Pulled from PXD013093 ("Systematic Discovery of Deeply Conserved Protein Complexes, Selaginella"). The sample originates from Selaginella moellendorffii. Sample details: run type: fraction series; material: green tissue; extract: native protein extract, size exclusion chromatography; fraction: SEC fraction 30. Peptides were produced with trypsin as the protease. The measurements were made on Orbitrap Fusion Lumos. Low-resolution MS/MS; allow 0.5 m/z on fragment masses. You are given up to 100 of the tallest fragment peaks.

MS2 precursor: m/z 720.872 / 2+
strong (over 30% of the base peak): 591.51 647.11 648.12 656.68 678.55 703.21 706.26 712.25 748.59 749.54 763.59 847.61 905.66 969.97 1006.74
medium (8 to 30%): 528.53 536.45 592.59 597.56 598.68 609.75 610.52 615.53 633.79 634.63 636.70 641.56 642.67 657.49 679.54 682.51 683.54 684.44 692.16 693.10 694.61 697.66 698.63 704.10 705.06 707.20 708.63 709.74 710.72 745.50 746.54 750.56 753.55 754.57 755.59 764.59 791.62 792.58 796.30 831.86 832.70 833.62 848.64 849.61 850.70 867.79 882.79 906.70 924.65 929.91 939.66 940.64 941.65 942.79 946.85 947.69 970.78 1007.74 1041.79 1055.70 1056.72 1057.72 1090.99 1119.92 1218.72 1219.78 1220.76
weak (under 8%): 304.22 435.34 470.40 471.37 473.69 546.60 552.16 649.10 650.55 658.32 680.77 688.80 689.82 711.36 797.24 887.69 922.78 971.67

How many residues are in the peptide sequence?
The peptide is 13 residues long.

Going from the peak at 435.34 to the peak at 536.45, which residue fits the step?
The observed gap, 101.11, agrees with the residue mass of threonine (T), 101.05.

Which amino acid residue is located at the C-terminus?
K (lysine).

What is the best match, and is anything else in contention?
SSFLTNISPAFEK (99%)

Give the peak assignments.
[(304.22, "b3-H2O"), (435.34, "b4"), (536.45, "b5"), (591.51, "y5"), (592.59, "y5 iso1"), (650.55, "b6"), (678.55, "y6"), (679.54, "y6 iso1"), (712.25, "precursor-H2O²⁺"), (746.54, "b7-NH3"), (763.59, "b7"), (764.59, "b7 iso1"), (791.62, "y7"), (792.58, "y7 iso1"), (887.69, "y8-H2O"), (905.66, "y8"), (906.70, "y8 iso1"), (1006.74, "y9"), (1007.74, "y9 iso1")]